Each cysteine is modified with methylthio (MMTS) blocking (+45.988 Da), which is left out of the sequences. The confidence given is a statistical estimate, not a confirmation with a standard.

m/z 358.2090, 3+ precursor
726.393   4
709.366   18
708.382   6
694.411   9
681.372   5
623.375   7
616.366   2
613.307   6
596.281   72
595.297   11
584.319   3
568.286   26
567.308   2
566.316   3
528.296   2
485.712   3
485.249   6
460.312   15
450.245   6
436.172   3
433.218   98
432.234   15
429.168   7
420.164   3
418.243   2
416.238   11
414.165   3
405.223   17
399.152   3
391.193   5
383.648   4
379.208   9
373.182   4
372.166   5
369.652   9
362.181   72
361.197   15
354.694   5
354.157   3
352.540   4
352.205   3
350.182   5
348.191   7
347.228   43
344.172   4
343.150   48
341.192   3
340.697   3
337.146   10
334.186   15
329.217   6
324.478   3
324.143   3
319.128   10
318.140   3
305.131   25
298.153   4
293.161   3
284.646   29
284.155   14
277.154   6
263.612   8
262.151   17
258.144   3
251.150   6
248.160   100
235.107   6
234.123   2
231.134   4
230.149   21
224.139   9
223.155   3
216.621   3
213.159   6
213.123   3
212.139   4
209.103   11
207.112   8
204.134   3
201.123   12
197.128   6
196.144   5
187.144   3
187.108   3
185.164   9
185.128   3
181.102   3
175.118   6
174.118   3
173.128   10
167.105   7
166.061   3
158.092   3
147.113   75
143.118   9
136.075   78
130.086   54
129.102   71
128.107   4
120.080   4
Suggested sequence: QLHAYLVTK
Confidence: 0.99
Alternatives: none
Bond coverage: 7 of 8 | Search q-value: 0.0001 | Precursor neutral mass: 1071.605 Da | Order taken from the database: Q1-L2
Peak assignments:
- y1, 147.11
- y2, 248.16
- y3, 347.23
- y3^2, 174.12
- y4, 460.31
- y5, 623.38
- y6, 694.41
- y7^2, 416.24
- b3, 379.21
- b4, 450.25
- b5, 613.31
- b6, 726.39
- y1-H2O, 129.10
- y1-NH3, 130.09
- y2-H2O, 230.15
- y2-NH3, 231.13
- y3-H2O, 329.22
- b2-H2O, 224.14
- b3-H2O, 361.20
- b3-NH3, 362.18
- b3-H2O^2, 181.10
- b4-H2O, 432.23
- b4-NH3, 433.22
- b4-H2O^2, 216.62
- b5-H2O, 595.30
- b5-NH3, 596.28
- b5-H2O^2, 298.15
- b6-H2O, 708.38
- b6-NH3, 709.37
- b6-H2O^2, 354.69
- p-H2O^3, 352.21
- int VT-CO, 173.13
- int LV-CO, 185.16
- int VT, 201.12
- int AY-CO, 207.11
- int HA, 209.10
- int LV, 213.16
- int LH-CO, 223.16
- int AY, 235.11
- int LH, 251.15
- int YL, 277.15
- int AYL, 348.19
- int HAY, 372.17
- int LHAY, 485.25
- Y immonium, 136.08
- p-H2O^3+i, 352.54

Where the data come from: The sample comes from Marchantia polymorpha. The enzyme used for digestion was trypsin. Fragmentation by HCD; spectra measured on Orbitrap Exploris 480.